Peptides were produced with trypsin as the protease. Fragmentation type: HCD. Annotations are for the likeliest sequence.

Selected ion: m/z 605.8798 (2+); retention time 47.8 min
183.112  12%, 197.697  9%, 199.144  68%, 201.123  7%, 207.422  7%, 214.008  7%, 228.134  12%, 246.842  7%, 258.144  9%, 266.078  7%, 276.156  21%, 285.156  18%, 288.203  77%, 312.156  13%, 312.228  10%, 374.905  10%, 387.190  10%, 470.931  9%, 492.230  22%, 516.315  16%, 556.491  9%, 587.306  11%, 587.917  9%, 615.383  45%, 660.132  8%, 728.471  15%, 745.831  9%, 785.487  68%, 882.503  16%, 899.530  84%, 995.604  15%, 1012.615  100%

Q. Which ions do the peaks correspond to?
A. 288.203 y2; 516.315 y4; 615.383 y5; 728.471 y6; 785.487 y7; 899.530 y8; 1012.615 y9; 199.144 b2; 312.228 b3; 882.503 y8-NH3; 228.134 int(LN); 285.156 int(LNG)

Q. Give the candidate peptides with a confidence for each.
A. VVLNGIVLDLR 99%

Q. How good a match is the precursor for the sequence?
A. Theoretical m/z 605.8795; mass error +0.4 ppm.

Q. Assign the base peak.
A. The signal at m/z 1012.615 corresponds to y9, namely the last 9 residues (LNGIVLDLR), charge 1+.